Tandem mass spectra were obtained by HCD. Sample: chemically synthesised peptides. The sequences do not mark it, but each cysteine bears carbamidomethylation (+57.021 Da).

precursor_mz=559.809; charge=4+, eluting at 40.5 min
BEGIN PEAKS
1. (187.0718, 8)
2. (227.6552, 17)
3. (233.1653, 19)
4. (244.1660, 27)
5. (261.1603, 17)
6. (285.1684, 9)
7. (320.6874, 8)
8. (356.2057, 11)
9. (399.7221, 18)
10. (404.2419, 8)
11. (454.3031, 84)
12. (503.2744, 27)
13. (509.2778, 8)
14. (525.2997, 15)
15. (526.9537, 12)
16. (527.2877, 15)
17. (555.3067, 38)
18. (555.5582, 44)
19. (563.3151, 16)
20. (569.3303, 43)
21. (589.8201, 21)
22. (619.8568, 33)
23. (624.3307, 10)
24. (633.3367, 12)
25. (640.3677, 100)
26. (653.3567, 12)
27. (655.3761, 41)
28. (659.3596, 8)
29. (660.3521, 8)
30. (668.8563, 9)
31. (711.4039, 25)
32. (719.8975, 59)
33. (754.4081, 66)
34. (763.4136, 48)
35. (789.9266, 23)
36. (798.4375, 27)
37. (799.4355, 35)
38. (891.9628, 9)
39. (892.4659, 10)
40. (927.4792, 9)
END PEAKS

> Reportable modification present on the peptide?
No modifications to list.

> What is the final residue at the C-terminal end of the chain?
Lysine, K.

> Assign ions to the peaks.
mz,ion
244.1660,y2
454.3031,y4
227.6552,y4(2+)
569.3303,y5
285.1684,y5(2+)
640.3677,y6
320.6874,y6(2+)
711.4039,y7
356.2057,y7(2+)
798.4375,y8
399.7221,y8(2+)
927.4792,y9
659.3596,y18(3+)
261.1603,b2
563.3151,b9(2+)
619.8568,b10(2+)
655.3761,b11(2+)
719.8975,b12(2+)
763.4136,b13(2+)
509.2778,b13(3+)
891.9628,b16(2+)
754.4081,b13-18(2+)
789.9266,b14-18(2+)
233.1653,a2
555.3067,precursor-18(4+)
555.5582,precursor-17(4+)
187.0718,int AD
892.4659,b16(2+) 13C

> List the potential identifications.
1) LFPKFLHQNLAESAADPLPK | very high, 99%

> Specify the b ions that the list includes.
b2, b9, b10, b11, b12, b13 and b16.

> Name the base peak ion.
The ion y6 accounts for m/z 640.3677: the last 6 residues (ADPLPK), charge 1+.

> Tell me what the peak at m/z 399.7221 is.
For m/z 399.7221, the assignment is y8(2+): the last 8 residues (SAADPLPK), charge 2+.